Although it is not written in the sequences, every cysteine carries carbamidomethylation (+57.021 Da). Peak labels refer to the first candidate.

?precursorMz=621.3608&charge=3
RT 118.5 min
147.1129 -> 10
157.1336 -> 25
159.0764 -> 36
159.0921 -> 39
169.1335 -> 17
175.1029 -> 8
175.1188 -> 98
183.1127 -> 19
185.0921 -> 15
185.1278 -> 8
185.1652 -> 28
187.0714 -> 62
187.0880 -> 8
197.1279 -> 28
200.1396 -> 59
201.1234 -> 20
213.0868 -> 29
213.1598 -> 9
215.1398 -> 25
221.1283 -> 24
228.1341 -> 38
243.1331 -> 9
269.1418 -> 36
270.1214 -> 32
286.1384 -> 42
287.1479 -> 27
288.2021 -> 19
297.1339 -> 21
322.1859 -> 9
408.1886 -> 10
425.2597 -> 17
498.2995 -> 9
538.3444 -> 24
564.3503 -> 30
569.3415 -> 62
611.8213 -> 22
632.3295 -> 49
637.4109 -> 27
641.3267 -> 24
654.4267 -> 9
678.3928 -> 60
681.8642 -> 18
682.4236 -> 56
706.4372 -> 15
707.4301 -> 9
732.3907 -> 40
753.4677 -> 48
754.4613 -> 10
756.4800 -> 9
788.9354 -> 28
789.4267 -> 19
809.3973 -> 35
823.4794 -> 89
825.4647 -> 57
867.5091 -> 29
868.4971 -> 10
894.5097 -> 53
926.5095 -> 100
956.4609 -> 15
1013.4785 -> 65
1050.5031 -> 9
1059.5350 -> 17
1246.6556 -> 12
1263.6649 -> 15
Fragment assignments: {"175.12": "y1 +R", "425.26": "y3 +LH", "538.34": "y4 +L", "637.41": "y5 +V", "823.48": "y7 +GE", "894.51": "y8 +A", "498.30": "b4", "569.34": "b5 +A", "682.42": "b6 +L", "753.47": "b7 +A", "867.51": "b8 +N", "654.43": "a6", "286.14": "internal-GEV"}
Putative IDs:
  RDLIALANTAGEVLLHR (0.99)
Mods: none | Elemental formula: C81H140N26O24 | Theoretical neutral mass: 1861.0534 Da | Intensity explained: 30% | Cleavages seen: 11 of 16 | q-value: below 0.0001 | Neutral mass: 1861.061 Da | Residues whose order the peaks leave open: R1-I4, G11-E12, L15-H16

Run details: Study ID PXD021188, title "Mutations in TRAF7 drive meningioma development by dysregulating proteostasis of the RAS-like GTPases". This one is from Homo sapiens. Conditions of this sample: material: primary meningeal cells; extract: tryptic digest, total proteome. The protease here was trypsin. Measured on Q Exactive HF.